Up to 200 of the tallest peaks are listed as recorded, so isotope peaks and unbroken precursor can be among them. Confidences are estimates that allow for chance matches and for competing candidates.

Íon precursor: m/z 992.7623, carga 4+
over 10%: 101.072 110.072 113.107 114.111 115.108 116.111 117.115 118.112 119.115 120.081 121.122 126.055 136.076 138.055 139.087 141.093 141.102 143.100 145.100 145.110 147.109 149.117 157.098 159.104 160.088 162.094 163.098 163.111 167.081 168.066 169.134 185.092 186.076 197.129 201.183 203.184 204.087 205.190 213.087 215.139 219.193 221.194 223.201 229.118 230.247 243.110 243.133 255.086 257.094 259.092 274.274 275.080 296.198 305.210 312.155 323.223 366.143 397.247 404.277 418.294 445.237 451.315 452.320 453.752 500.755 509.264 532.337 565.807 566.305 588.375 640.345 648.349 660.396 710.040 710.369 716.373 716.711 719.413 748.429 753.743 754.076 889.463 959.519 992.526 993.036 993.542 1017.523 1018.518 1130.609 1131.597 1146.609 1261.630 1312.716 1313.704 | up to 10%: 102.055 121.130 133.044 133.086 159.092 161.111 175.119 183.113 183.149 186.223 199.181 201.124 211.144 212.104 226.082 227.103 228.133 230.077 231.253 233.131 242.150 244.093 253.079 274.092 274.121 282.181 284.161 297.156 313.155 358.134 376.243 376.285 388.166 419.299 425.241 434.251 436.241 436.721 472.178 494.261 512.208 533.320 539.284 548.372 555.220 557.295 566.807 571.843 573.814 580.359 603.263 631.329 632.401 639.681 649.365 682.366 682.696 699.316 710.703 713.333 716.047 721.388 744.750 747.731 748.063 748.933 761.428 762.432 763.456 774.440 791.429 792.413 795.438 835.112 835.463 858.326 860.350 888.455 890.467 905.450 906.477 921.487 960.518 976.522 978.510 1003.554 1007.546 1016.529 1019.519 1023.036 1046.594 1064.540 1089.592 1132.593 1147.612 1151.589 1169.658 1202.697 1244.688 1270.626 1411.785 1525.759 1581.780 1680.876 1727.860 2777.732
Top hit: [+304.2054]-LNQNDQLLSVPDVINC[+57.0215]LTTTYDGLEQMHK[+304.2054] 99%
Elemental formula: C157[13C]14H279N45[15N]2O56S2
Theoretical neutral mass: 3967.0281 Da
Precursor error: -2.0 ppm
Explained intensity: 41%
Bonds covered: 16 of 28
Source protein: Utrophin (UTRN, P46939)
Position in protein: 2895-2923
Measured neutral mass: 3967.020 Da
Annotation:
imm Q: 101.072
imm E: 102.055
imm H: 110.072
reporter ion: 113.107
reporter ion: 114.111
reporter ion: 115.108
reporter ion: 116.111
reporter ion: 117.115
reporter ion: 118.112
reporter ion: 119.115
reporter ion: 121.122
imm C(cam): 133.044
imm Y: 136.076
int SVP: 284.161
tag ion: 305.210
int VPD: 312.155
int QND: 358.134
int INC[+57.0215]: 388.166
b1: 418.294
b1 isotope: 419.299
int PDVI: 425.241
y1: 451.315
y1 isotope: 452.320
int NQND: 472.178
y10+++: 509.264
b2: 532.337
y7++: 573.814
y2: 588.375
y8++: 631.329
a3: 632.401
b3: 660.396
y3: 719.413
b4: 774.440
b5: 889.463
b5 isotope: 890.467
y5: 976.522
b6: 1017.523
b6 isotope: 1018.518
b6 2nd isotope: 1019.519
y6: 1089.592
b7: 1130.609
y7: 1146.609
y7 isotope: 1147.612
y8: 1261.630
b9-H2O: 1312.716
b10-H2O: 1411.785
y10: 1525.759
y12: 1727.860

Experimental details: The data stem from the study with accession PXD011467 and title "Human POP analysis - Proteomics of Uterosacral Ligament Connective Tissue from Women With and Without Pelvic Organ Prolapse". The sample is from Homo sapiens. Digestion: trypsin. Which instrument? Q Exactive.